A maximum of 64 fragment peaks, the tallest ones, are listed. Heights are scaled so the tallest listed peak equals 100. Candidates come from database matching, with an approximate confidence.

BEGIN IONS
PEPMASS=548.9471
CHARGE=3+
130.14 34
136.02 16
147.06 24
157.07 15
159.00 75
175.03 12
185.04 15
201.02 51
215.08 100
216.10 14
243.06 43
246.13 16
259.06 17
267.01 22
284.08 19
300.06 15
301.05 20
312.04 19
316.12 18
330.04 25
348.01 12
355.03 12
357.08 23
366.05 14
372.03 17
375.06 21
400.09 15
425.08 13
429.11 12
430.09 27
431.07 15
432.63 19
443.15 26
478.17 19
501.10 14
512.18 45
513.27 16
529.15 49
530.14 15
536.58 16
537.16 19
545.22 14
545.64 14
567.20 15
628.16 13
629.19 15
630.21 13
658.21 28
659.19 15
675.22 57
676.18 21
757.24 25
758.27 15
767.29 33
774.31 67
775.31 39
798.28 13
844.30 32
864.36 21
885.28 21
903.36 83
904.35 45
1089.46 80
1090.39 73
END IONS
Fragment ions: {"147.06": "y1", "246.13": "y2", "375.06": "y3", "512.18": "y4", "675.22": "y5", "774.31": "y6", "259.06": "y6+++", "903.36": "y7", "1089.46": "y8", "545.22": "y8++", "243.06": "b2", "372.03": "b3", "443.15": "b4", "567.20": "b9++", "357.08": "y3-H2O", "658.21": "y5-NH3", "425.08": "b4-H2O", "215.08": "a2", "136.02": "imm. Y", "159.00": "imm. W", "513.27": "y4 M+1", "659.19": "y5-NH3 M+1", "676.18": "y5 M+1", "775.31": "y6 M+1", "904.35": "y7 M+1"}
Call: LEEALWEVYHEVK [0.99]
PTMs: none | Formula: C77H113N17O23 | Precursor error: -0.0 ppm | Explained intensity: 53% | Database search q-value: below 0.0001 | Taxon: Trichodesmium erythraeum

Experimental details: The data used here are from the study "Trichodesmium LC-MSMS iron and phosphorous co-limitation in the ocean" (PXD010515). The sample under study is from Trichodesmium erythraeum IMS101. Sample conditions: strain: IMS101. Digestion enzyme: trypsin. Spectrometer: Orbitrap Fusion. Low-resolution MS/MS; allow 0.5 m/z on fragment masses.